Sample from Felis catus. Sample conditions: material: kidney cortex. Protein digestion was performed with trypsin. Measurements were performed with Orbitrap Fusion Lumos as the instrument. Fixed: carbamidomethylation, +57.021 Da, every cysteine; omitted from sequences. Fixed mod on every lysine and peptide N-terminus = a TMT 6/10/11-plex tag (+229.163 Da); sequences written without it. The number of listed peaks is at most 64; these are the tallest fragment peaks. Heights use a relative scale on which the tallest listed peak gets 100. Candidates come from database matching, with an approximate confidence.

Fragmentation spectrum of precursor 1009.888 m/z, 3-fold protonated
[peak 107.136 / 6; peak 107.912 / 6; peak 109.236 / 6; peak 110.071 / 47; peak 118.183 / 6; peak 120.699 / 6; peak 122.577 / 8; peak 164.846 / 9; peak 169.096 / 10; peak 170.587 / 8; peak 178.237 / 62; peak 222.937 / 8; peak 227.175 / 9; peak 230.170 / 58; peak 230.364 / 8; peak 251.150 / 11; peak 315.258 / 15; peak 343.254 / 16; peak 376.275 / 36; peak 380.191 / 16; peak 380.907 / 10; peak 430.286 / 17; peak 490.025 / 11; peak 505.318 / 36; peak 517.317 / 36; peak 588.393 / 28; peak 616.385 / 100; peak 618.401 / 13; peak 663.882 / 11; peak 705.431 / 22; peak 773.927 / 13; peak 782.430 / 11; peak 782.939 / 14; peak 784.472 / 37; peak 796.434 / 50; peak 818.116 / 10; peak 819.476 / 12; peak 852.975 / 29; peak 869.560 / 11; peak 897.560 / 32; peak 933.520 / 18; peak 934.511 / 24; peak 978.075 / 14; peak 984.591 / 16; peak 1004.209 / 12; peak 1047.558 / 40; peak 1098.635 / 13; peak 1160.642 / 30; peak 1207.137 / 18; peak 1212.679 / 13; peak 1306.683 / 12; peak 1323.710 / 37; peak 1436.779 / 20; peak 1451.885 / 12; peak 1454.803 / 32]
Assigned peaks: y1 +K = 376.275, y2 +E = 505.318, y3 +I = 618.401, y4 +S = 705.431, y5 +N = 819.476, y6 +N = 933.520, y7 +N = 1047.558, y8 +L = 1160.642, y9 +Y = 1323.710, b1 +I = 343.254, b2 +S = 430.286, b3 +S = 517.317, b4 +V = 616.385, b6 +PA = 784.472, b7 +I = 897.560, b8 +S = 984.591, b9 +N = 1098.635, b10 +N = 1212.679, b12 +LE = 1454.803, b13^2+ +H = 796.434, b14^2+ +L = 852.975, b15^2+ +Y = 934.511, y9-17 = 1306.683, a1 = 315.258, a4 = 588.393, a7 = 869.560, precursor-17^3+ = 1004.209, int PA = 169.096, int HL = 251.150, int LEH = 380.191, Imm-H = 110.071, intact tag = 230.170
Proposed sequence: ISSVPAISNNLEHLYLNNNSIEK
Estimated probability: 99%
Calculated monoisotopic mass: 3026.6442 Da; Share of listed intensity explained: 76%; Taxon: Felis catus